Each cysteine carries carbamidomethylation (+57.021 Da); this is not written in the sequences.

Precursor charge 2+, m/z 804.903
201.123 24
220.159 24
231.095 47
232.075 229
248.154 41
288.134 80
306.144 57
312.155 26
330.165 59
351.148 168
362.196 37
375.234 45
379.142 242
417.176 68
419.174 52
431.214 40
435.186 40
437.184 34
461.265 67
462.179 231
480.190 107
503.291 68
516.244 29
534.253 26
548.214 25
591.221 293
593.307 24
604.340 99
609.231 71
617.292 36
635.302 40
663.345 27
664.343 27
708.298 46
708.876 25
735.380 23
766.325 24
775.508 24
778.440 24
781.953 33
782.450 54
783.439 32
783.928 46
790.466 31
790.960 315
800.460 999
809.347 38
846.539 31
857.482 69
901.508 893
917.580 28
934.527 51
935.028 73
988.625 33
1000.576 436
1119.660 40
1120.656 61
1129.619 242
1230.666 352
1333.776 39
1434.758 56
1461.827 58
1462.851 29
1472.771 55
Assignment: [Carbamyl]-MGFTEVTPVTGASLR
Match confidence: 0.99
Lower-ranked matches: none
Chemical formula: C69H113N19O23S; Monoisotopic mass: 1607.7977 Da; From protein: Double-stranded RNA-specific adenosine deaminase (ADAR, P55265); Protein positions: 802-816; Protein's organism: Homo sapiens
Peak annotations: 201.12 is int. VT | 231.10 is int. TE | 232.08 is b2+ | 288.13 is int. GFT-H2O | 306.14 is int. GFT | 312.16 is int. TEV-H2O | 330.17 is int. TEV | 351.15 is a3+ | 375.23 is y3+ | 379.14 is b3+ | 431.21 is int. TEVT | 435.19 is int. GFTE | 462.18 is b4-H2O+ | 480.19 is b4+ | 503.29 is y5+ | 591.22 is b5-H2O+ | 604.34 is y6+ | 609.23 is b5+ | 708.30 is b6+ | 708.88 is y14-H2O++ | 782.45 is y8-H2O+ | 783.44 is y8-NH3+ | 800.46 is y8+ | 809.35 is b7+ | 901.51 is y9+ | 1000.58 is y10+ | 1129.62 is y11+ | 1230.67 is y12+ | 1434.76 is y14+

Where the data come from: Sample source (organism): Homo sapiens. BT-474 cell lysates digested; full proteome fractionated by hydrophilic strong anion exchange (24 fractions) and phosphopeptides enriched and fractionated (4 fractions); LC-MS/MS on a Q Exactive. Experimental condition: strain: BT-474; material: cultured breast cancer cells; extract: full proteome, hydrophilic strong anion exchange fractionation; fraction: 5. Cleavage enzyme: trypsin. Fragmentation | HCD.